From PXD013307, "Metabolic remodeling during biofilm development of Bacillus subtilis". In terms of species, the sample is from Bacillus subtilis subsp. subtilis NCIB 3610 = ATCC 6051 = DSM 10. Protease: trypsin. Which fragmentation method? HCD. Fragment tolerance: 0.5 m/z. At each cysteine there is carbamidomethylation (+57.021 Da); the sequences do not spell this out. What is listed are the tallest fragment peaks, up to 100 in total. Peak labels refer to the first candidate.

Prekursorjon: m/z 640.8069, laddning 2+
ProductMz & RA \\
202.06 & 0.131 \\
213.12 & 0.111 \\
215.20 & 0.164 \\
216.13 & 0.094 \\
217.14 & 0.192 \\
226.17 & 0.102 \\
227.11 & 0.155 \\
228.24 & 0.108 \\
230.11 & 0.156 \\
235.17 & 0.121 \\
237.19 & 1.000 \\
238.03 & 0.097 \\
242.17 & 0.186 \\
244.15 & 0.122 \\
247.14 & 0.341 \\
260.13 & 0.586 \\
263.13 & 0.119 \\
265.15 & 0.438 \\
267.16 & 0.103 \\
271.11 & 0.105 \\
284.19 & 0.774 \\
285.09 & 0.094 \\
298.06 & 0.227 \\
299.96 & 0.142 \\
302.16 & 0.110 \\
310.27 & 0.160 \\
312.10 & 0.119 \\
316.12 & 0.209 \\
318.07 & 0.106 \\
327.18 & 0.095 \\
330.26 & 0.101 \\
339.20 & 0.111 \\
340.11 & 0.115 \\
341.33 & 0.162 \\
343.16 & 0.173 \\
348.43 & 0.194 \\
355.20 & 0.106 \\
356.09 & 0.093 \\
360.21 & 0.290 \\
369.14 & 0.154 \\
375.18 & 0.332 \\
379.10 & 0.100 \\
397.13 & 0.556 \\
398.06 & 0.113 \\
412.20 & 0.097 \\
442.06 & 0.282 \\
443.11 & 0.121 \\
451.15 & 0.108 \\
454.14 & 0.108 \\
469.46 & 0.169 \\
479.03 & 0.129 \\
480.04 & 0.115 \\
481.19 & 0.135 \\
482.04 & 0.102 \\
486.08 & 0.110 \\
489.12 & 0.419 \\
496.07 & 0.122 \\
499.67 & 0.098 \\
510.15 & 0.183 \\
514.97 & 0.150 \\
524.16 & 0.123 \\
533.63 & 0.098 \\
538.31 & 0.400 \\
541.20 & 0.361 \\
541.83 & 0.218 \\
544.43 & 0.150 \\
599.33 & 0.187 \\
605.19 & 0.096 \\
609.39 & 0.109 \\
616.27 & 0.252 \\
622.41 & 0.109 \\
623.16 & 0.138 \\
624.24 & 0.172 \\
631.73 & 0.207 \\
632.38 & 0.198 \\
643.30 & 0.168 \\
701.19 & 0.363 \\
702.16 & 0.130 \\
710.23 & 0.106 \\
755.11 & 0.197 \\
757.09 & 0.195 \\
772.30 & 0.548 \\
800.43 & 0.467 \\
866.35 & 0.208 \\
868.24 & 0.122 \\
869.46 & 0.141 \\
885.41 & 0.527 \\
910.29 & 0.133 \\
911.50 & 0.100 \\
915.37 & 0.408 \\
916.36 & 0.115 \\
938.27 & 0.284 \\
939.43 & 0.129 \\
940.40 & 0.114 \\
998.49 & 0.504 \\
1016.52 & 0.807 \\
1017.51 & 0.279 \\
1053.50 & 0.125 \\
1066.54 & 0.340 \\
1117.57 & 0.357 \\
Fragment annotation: 260.13 (y2); 375.18 (y3); 538.31 (y4); 701.19 (y5); 800.43 (y6); 915.37 (y7); 1016.52 (y8); 1117.57 (y9); 265.15 (b2); 481.19 (b4); 242.17 (y2-H2O); 247.14 (b2-H2O); 237.19 (a2); 631.73 (precursor-H2O++); 702.16 (y5 isotope); 916.36 (y7 isotope); 1017.51 (y8 isotope)
Putative peptide: YTTDVYYDIK
Posterior probability: 99%
Chemical formula: C60H85N11O20
Error: +1.6 ppm
Share of listed intensity explained: 31%
Measured neutral mass: 1279.599 Da
Stretches of unproven order: I9-K10